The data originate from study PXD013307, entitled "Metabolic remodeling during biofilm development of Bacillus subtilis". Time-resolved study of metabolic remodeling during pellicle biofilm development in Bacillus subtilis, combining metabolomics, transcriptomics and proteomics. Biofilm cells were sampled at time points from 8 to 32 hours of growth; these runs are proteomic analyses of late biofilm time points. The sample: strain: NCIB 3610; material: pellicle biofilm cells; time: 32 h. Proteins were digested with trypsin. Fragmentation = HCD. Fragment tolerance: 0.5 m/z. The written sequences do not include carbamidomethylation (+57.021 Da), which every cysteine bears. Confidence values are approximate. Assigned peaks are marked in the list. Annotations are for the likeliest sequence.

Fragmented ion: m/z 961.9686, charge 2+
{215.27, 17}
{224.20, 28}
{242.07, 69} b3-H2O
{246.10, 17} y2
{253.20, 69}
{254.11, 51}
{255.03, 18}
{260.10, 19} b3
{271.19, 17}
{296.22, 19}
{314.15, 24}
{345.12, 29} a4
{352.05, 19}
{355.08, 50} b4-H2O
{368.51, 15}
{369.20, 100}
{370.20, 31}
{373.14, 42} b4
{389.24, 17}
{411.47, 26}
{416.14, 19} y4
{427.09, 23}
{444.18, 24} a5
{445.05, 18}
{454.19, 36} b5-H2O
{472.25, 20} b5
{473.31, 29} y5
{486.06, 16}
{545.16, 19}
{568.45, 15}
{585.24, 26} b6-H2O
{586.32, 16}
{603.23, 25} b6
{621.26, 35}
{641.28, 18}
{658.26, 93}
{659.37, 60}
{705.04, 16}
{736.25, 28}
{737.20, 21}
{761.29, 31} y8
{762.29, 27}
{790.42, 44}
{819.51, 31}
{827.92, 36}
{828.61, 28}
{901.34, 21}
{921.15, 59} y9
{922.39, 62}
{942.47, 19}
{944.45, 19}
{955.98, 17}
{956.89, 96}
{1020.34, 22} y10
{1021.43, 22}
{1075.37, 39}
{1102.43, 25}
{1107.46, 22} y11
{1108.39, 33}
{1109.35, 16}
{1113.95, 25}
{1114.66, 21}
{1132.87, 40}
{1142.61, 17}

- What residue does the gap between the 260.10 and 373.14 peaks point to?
  Gap 113.04: leucine or isoleucine (L/I), residue mass 113.08.

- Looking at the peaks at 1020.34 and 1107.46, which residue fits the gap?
  The difference is 87.12, which corresponds to serine (S), residue mass 87.03.

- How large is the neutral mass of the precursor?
  1921.923 Da, which is the difference m/z − 1.00728 multiplied by 2.

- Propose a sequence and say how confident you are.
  {"GTTLVMVNSVCGCAGGIAR": 0.99}

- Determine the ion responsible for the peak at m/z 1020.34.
  That peak, m/z 1020.34, is y10: the last 10 residues (VCGCAGGIAR), charge 1+.